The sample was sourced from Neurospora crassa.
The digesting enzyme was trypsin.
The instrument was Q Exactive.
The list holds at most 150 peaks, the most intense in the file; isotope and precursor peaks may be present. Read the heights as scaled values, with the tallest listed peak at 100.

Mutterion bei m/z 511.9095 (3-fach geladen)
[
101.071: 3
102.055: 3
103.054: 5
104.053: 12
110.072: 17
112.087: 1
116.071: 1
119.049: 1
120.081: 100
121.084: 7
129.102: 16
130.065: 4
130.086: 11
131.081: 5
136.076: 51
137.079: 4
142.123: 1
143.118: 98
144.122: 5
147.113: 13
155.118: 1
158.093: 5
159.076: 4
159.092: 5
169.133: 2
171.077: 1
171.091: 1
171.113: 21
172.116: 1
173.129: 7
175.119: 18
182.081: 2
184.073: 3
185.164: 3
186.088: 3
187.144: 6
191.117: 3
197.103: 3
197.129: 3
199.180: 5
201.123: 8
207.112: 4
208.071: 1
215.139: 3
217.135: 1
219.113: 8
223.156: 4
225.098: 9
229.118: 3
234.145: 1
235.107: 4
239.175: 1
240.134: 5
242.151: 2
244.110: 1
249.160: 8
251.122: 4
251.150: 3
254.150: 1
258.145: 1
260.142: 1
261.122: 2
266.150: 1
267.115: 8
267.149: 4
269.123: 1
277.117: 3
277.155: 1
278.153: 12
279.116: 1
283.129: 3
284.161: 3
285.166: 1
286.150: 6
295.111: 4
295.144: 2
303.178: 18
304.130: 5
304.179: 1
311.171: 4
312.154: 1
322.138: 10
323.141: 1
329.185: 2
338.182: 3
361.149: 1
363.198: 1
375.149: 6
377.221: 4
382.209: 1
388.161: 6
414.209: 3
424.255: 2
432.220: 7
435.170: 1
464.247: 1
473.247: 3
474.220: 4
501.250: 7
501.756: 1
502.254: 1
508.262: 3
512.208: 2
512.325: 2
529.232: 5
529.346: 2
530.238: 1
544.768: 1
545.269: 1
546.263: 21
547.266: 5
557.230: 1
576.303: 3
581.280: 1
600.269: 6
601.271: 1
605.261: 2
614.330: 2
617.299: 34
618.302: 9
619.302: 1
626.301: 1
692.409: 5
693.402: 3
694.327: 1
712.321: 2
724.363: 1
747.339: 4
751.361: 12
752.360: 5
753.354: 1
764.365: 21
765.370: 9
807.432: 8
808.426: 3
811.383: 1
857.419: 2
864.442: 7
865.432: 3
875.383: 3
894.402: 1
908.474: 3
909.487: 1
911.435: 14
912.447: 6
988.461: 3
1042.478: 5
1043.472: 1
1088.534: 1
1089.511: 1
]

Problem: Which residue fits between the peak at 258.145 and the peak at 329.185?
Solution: The step is 71.040; alanine (A) has residue mass 71.037 and matches it.

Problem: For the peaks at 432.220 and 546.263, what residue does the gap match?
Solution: The gap comes to 114.043. The residue that fits is asparagine (N), residue mass 114.043.

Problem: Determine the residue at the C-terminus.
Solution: Arginine, written R.

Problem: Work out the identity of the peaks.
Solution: 101.071 is imm. Q, 102.055 is imm. E, 104.053 is imm. M, 112.087 is imm. R-NH3, 120.081 is imm. F, 121.084 is imm. F 13C, 131.081 is int SA-CO, 136.076 is imm. Y, 137.079 is imm. Y 13C, 143.118 is a2+, 144.122 is a2+ 13C, 158.093 is y1-NH3+, 159.076 is int SA, 171.113 is b2+, 172.116 is b2+ 13C, 173.129 is int LS-CO, 175.119 is y1+, 186.088 is int AN, 191.117 is int FA-CO, 201.123 is int LS, 207.112 is int AY-CO, 219.113 is int FA, 235.107 is int AY, 240.134 is b3-H2O+, 251.122 is int MF-CO, 258.145 is b3+, 267.115 is int YM-CO, 267.149 is int FF-CO, 279.116 is int MF, 285.166 is y2-H2O+, 286.150 is y2-NH3+, 295.111 is int YM, 295.144 is int FF, 303.178 is y2+, 304.130 is int SAY-H2O, 304.179 is y2+ 13C, 311.171 is b4-H2O+, 322.138 is int SAY, 323.141 is int SAY 13C, 329.185 is b4+, 414.209 is y3-H2O+, 432.220 is y3+, 529.232 is y4-NH3+, 530.238 is y4-NH3+ 13C, 546.263 is y4+, 547.266 is y4+ 13C, 600.269 is y5-NH3+, 601.271 is y5-NH3+ 13C, 617.299 is y5+, 618.302 is y5+ 13C, 619.302 is y5+ 13C2, 747.339 is y6-NH3+, 764.365 is y6+, 765.370 is y6+ 13C, 911.435 is y7+, 988.461 is b9+, 1042.478 is y8+, 1043.472 is y8+ 13C

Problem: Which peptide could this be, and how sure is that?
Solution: GLSAYMFFANEQR
Assignment confidence: very strong, 99%

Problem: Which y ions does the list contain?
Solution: y1, y2, y3, y4, y5, y6, y7 and y8.